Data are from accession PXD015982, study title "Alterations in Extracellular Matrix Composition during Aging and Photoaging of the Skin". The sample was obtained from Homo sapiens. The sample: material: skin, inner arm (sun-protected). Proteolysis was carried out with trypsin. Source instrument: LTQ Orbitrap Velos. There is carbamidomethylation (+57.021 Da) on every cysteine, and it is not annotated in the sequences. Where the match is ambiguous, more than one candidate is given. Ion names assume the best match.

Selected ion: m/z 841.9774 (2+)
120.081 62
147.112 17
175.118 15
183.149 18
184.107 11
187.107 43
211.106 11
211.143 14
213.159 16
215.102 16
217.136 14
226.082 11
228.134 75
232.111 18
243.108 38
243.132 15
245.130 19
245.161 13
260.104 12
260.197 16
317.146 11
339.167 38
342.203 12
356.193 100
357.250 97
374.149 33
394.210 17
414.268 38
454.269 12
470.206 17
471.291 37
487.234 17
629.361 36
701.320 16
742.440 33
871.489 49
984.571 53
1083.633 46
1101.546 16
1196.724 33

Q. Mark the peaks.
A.
147.112,y1+
260.197,y2+
357.250,y3+
471.291,y4+
629.361,y6+
742.440,y7+
871.489,y8+
984.571,y9+
1083.633,y10+
1196.724,y11+
228.134,b2+
356.193,b3+
487.234,b4+
454.269,y4-NH3+
211.106,b2-NH3+
339.167,b3-NH3+
470.206,b4-NH3+
183.149,internal PL-CO
211.143,internal PL
213.159,internal IV
217.136,internal MI-CO
232.111,internal QM-CO
243.108,internal NQ
243.132,internal IE
245.130,internal MI
260.104,internal QM
342.203,internal VIE
374.149,internal NQM

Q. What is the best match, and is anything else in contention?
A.
1. LNQMIVIELGTNPLK [99%]

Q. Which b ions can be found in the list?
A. b2, b3 and b4.

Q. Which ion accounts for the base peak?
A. The ion observed at m/z 356.193 is b3+. It represents the first 3 residues (LNQ), charge 1+.